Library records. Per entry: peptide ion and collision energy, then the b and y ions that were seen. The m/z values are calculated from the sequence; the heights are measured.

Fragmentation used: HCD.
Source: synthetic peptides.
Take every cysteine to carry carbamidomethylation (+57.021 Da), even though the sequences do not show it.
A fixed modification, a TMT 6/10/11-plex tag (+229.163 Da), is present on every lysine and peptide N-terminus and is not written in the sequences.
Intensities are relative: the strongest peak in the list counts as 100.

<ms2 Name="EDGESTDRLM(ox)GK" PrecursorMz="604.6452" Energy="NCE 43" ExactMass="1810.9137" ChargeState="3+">
<mz>290.670 359.213 376.276 425.263 433.297 474.240 531.261 560.259 576.816 580.333 616.801 660.304 669.848 693.417 718.830 747.336 848.383 963.410 1232.596</mz>
<intensity>2.0 41.0 24.0 12.0 100.0 85.0 24.0 45.0 4.0 8.0 3.0 52.0 5.0 3.0 1.0 21.0 7.0 39.0 3.0</intensity>
<label>"y3^2" "b1" "y1" "y5^2" "y2" "b2" "b3" "b8^2" "y8^2" "y3" "b9^2" "b4" "y10^2" "y4" "b11^2" "b5" "b6" "b7" "b9"</label>
</ms2>

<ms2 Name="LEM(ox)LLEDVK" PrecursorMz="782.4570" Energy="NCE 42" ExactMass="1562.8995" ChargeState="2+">
<mz>343.254 376.276 472.297 473.295 475.344 590.371 619.332 719.414 732.416 832.498 845.500 945.582 974.543 1089.570 1188.638</mz>
<intensity>52.0 57.0 67.0 8.0 100.0 23.0 7.0 19.0 4.0 16.0 2.0 9.0 1.0 3.0 1.0</intensity>
<label>"b1" "y1" "b2" "y6^2" "y2" "y3" "b3" "y4" "b4" "y5" "b5" "y6" "b6" "b7" "b8"</label>
</ms2>

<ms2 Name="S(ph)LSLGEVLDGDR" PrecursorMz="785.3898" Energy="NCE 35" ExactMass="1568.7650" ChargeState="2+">
<mz>175.119 347.167 397.169 462.194 575.278 674.347 710.369 860.411 896.433 973.495 995.501 1060.527 1173.611 1223.612</mz>
<intensity>57.0 100.0 17.0 9.0 7.0 15.0 5.0 14.0 6.0 8.0 5.0 10.0 15.0 7.0</intensity>
<label>"y1" "y3" "b1" "y4" "y5" "y6" "b4" "y8" "b6" "y9" "b7" "y10" "y11" "b9"</label>
</ms2>